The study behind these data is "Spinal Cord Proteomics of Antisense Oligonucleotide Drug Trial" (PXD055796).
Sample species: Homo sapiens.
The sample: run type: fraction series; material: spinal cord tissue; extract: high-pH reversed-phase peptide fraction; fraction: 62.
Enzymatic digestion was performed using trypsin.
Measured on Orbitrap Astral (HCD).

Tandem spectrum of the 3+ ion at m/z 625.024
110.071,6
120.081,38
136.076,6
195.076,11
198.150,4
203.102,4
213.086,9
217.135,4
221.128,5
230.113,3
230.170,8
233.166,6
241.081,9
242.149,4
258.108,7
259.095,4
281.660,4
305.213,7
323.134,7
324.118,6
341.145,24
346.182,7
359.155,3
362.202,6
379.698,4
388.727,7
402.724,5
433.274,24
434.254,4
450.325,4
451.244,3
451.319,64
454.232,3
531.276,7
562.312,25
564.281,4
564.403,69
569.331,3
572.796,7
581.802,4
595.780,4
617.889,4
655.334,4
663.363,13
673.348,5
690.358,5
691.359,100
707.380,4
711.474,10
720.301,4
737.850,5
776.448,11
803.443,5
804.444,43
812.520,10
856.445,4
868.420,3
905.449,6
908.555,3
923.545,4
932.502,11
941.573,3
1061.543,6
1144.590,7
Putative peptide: [+304.2071]-QEEIQETFIK[+304.2071] [firm]
Modified residues: a TMTpro tag on the N-terminus and a TMTpro tag on K10 | Theoretical neutral mass: 1872.0490 Da | Cleavages seen: 9 of 9 | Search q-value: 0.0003 | Source protein: DmX-like protein 1 (DMXL1, Q9Y485) | Protein's organism: Homo sapiens | Residues the ladder does not order: none
Identified fragments:
110.071,6 = ?
120.081,38 = Imm-F
136.076,6 = ?
195.076,11 = ?
198.150,4 = ?
203.102,4 = ?
213.086,9 = ?
217.135,4 = ?
221.128,5 = ?
230.113,3 = internal-QE-CO
230.170,8 = ?
233.166,6 = ?
241.081,9 = internal-EE-H2O
242.149,4 = internal-IQ
258.108,7 = internal-QE
259.095,4 = internal-EE
281.660,4 = ?
305.213,7 = intact tag
323.134,7 = ?
324.118,6 = ?
341.145,24 = internal-QET-H2O
346.182,7 = ?
359.155,3 = internal-QET
362.202,6 = ?
379.698,4 = ?
388.727,7 = ?
402.724,5 = ?
433.274,24 = b1
434.254,4 = ?
450.325,4 = ?
451.244,3 = ?
451.319,64 = y1
454.232,3 = ?
531.276,7 = ?
562.312,25 = b2
564.281,4 = ?
564.403,69 = y2
569.331,3 = ?
572.796,7 = ?
581.802,4 = ?
595.780,4 = ?
617.889,4 = ?
655.334,4 = ?
663.363,13 = a3
673.348,5 = b3-H2O
690.358,5 = ?
691.359,100 = b3
707.380,4 = ?
711.474,10 = y3
720.301,4 = ?
737.850,5 = ?
776.448,11 = a4
803.443,5 = ?
804.444,43 = b4
812.520,10 = y4
856.445,4 = ?
868.420,3 = ?
905.449,6 = ?
908.555,3 = ?
923.545,4 = y5-H2O
932.502,11 = b5
941.573,3 = y5
1061.543,6 = b6
1144.590,7 = b7-H2O